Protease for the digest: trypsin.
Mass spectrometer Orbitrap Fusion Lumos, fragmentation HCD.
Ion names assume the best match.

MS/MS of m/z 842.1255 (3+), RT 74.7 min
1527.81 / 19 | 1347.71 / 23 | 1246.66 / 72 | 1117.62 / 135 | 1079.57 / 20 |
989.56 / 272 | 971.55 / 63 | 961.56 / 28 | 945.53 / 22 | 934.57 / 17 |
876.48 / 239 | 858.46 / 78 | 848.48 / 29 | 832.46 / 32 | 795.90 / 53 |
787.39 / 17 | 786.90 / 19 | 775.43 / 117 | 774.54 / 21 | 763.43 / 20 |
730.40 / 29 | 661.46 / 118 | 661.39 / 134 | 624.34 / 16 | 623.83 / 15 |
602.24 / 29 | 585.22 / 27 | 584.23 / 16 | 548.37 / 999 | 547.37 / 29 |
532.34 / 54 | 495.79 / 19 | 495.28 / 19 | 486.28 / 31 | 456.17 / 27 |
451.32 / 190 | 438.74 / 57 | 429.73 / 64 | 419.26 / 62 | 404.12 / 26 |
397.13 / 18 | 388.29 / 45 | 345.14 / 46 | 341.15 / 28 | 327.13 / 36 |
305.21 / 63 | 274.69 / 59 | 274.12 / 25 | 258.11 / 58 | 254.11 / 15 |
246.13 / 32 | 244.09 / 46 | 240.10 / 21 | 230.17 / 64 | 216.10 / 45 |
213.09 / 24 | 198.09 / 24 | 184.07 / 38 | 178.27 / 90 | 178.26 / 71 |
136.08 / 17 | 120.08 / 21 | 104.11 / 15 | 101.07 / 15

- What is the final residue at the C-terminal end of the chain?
  K, that is, lysine.

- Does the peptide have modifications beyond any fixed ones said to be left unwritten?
  Yes: a TMTpro tag on the N-terminus, carbamidomethylation on C12 and a TMTpro tag on K16.

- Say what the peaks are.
  y2 548.37, b6 989.56, b5 876.48, y1 451.32, b7 1117.62, b3 661.39, y3 661.46, b4 775.43, b5-H2O 858.46, b8 1246.66, b6-H2O 971.55, cleaved tag 305.21, b1 419.26, y2(2+) 274.69, internal QE 258.11, b2 532.34, internal ENT 345.14, internal EN 244.09, internal NT 216.10, internal ENT-H2O 327.13, internal C[+57.0215]L-CO 246.13, a5 848.48, a6 961.56, internal NEC[+57.0215] 404.12, internal C[+57.0215]L 274.12, internal NT-H2O 198.09, b9 1347.71, internal QE-H2O 240.10, y4 774.54, y5 934.57, imm. Q 101.07

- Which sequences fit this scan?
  {"[+304.2071]-NLENTIQETNEC[+57.0215]LLPK[+304.2071]": "very high"}